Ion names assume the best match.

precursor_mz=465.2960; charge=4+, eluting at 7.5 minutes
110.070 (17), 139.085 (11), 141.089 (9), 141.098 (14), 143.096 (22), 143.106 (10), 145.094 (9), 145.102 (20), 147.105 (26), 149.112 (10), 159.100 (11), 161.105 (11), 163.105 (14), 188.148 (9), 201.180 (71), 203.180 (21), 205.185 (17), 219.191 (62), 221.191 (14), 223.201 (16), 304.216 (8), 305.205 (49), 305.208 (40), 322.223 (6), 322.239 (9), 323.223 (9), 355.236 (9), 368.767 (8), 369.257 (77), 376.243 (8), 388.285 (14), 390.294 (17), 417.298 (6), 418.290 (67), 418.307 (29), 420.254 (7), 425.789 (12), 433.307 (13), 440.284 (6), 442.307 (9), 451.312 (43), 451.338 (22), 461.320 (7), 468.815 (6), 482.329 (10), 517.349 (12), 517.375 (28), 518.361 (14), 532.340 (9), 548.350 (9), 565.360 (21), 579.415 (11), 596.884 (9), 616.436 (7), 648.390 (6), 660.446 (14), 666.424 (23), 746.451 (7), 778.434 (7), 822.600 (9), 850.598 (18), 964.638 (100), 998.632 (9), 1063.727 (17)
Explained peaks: 451.312 y1, 565.360 y2, 369.257 b1(2+), 850.598 b2, 964.638 b3, 1063.727 b4, 596.884 b5(2+), 433.307 y1-H2O, 648.390 y3-H2O, 778.434 y4-NH3, 822.600 a2
Ranked matches: {"[iTRAQ8plex]-K[iTRAQ8plex]LNVETNK[iTRAQ8plex]": 0.99}
Mods: an iTRAQ 8-plex tag on the N-terminus, an iTRAQ 8-plex tag on K1 and an iTRAQ 8-plex tag on K8 | Theoretical neutral mass: 1857.1452 Da | Cleavages seen: 7 of 7 | Residues the ladder does not order: none

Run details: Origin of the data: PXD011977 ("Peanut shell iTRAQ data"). The origin of the sample is Arachis hypogaea. Sample details: run type: fraction series; material: shell; extract: high-pH reversed-phase peptide fraction; itraq channels: mixed treatment conditions. Digestion enzyme: trypsin. The measurements were made on TripleTOF 5600.